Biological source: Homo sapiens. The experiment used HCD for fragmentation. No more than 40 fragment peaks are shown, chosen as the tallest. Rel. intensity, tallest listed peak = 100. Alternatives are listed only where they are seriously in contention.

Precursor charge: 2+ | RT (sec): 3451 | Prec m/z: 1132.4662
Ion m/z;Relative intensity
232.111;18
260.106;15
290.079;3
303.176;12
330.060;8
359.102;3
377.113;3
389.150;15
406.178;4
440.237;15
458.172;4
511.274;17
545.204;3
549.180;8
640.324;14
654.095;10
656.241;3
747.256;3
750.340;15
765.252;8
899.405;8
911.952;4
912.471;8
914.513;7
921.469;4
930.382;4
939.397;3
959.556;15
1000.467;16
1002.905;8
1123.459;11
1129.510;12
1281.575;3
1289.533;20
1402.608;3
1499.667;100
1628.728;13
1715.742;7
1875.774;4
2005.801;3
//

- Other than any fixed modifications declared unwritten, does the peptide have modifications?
  Yes. Present: carbamidomethylation on C1, carbamidomethylation on C4, carbamidomethylation on C9 and carbamidomethylation on C12.

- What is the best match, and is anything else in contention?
  C(cam)VEC(cam)SEPLC(cam)ETC(cam)VEAHQR, probability 99%

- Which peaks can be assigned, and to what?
  * 303.18 = y2
* 440.24 = y3
* 511.27 = y4
* 640.32 = y5
* 899.41 = y7
* 1000.47 = y8
* 1129.51 = y9
* 1289.53 = y10
* 1402.61 = y11
* 1499.67 = y12
* 750.34 = y12++
* 1628.73 = y13
* 1715.74 = y14
* 1875.77 = y15
* 1002.91 = y16++
* 260.11 = b2
* 389.15 = b3
* 549.18 = b4
* 765.25 = b6
* 747.26 = b6-H2O
* 232.11 = a2
* 1123.46 = precursor-H2O++
* 290.08 = EC(cam) internal
* 359.10 = EC(cam)S-H2O internal
* 377.11 = EC(cam)S internal

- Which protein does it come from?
  Transcription intermediary factor 1-beta (TRIM28, Q13263), residues 166 to 183.

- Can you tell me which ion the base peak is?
  At m/z 1499.667 the ion is y12, which denotes the last 12 residues (PLCETCVEAHQR), charge 1+.